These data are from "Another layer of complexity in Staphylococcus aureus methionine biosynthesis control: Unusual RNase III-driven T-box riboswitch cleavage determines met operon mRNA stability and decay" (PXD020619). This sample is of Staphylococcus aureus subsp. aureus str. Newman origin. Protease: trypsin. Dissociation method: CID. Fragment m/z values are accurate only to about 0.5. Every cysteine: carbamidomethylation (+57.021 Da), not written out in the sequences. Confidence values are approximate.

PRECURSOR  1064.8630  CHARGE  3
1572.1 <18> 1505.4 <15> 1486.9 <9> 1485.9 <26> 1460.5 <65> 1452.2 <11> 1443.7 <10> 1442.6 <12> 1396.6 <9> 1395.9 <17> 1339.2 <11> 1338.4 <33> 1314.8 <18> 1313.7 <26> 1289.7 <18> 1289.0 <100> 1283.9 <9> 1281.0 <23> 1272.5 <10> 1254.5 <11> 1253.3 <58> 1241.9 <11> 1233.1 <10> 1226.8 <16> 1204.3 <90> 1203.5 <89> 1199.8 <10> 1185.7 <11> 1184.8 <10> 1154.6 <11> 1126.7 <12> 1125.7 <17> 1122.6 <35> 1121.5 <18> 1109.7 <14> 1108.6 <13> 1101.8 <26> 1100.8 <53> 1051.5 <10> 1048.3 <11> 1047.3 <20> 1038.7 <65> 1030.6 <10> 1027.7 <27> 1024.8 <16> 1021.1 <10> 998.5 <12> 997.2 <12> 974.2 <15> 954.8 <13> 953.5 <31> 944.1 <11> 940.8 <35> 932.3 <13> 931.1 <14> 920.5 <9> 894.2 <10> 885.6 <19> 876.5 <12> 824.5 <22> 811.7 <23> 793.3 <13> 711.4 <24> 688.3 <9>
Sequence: LCEDVAVYNHQIEK(+8.01)GDNVFEIVNEAIR(+10.01) (high)
PTMs: a heavy SILAC label on K14 and a heavy SILAC label on R27
Molecular formula: C126[13C]12H216N32[15N]6O46S
Bond coverage: 16 of 26
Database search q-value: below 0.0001
Source protein: Pyruvate oxidase (poxB, A0A0H3KIX5)
Organism: Staphylococcus aureus
Marked peaks:
1572.1 <18>[unknown] 1505.4 <15>[unknown] 1486.9 <9>[y13 isotope] 1485.9 <26>[y13] 1460.5 <65>[y25²⁺] 1452.2 <11>[unknown] 1443.7 <10>[b12 isotope] 1442.6 <12>[b12] 1396.6 <9>[unknown] 1395.9 <17>[y24²⁺] 1339.2 <11>[unknown] 1338.4 <33>[y23²⁺] 1314.8 <18>[y11 isotope] 1313.7 <26>[y11] 1289.7 <18>[unknown] 1289.0 <100>[y22²⁺] 1283.9 <9>[unknown] 1281.0 <23>[unknown] 1272.5 <10>[unknown] 1254.5 <11>[unknown] 1253.3 <58>[y21²⁺] 1241.9 <11>[b21²⁺] 1233.1 <10>[unknown] 1226.8 <16>[unknown] 1204.3 <90>[unknown] 1203.5 <89>[y20²⁺] 1199.8 <10>[y10] 1185.7 <11>[unknown] 1184.8 <10>[unknown] 1154.6 <11>[unknown] 1126.7 <12>[unknown] 1125.7 <17>[unknown] 1122.6 <35>[y19²⁺] 1121.5 <18>[unknown] 1109.7 <14>[unknown] 1108.6 <13>[unknown] 1101.8 <26>[y9 isotope] 1100.8 <53>[y9] 1051.5 <10>[unknown] 1048.3 <11>[unknown] 1047.3 <20>[b18²⁺] 1038.7 <65>[unknown] 1030.6 <10>[unknown] 1027.7 <27>[unknown] 1024.8 <16>[unknown] 1021.1 <10>[unknown] 998.5 <12>[unknown] 997.2 <12>[unknown] 974.2 <15>[unknown] 954.8 <13>[unknown] 953.5 <31>[y8] 944.1 <11>[unknown] 940.8 <35>[b16²⁺] 932.3 <13>[unknown] 931.1 <14>[unknown] 920.5 <9>[unknown] 894.2 <10>[unknown] 885.6 <19>[unknown] 876.5 <12>[unknown] 824.5 <22>[y7] 811.7 <23>[y14²⁺] 793.3 <13>[unknown] 711.4 <24>[y6] 688.3 <9>[b6]